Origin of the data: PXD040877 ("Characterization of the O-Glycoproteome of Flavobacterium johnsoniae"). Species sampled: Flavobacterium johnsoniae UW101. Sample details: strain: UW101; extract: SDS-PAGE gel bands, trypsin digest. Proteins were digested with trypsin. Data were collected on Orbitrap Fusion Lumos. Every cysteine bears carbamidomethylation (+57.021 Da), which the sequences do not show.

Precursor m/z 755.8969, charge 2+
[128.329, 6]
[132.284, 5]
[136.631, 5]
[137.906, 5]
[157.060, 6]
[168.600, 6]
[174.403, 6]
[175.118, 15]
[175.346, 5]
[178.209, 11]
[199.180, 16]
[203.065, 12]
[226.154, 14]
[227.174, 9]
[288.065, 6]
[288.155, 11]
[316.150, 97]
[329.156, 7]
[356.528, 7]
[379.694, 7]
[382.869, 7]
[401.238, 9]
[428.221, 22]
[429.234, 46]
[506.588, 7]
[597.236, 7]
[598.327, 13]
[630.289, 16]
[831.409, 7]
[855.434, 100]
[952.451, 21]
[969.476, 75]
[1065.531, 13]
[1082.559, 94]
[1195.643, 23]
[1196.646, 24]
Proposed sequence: SDIILNPKYYER [99%]
Molecular formula: C69H107N17O21
Monoisotopic mass: 1509.7827 Da
Backbone bonds with an ion: 7 of 11
Source protein: Candidate alpha-glycosyltransferase Glycosyltransferase family 4 (Fjoh_0340, A5FN35)
Order not fixed by the main ion series: S1-D2, P7-K8, Y9-E11
Fragment ions:
y1	175.118
int. II-CO	199.180
b2	203.065
int. PK	226.154
int. II	227.174
a3	288.155
b3	316.150
a4	401.238
y6++	428.221
b4	429.234
y9++	598.327
y4	630.289
y6	855.434
y7-NH3	952.451
y7	969.476
y8-NH3	1065.531
y8	1082.559
y9	1195.643
y9 isotope	1196.646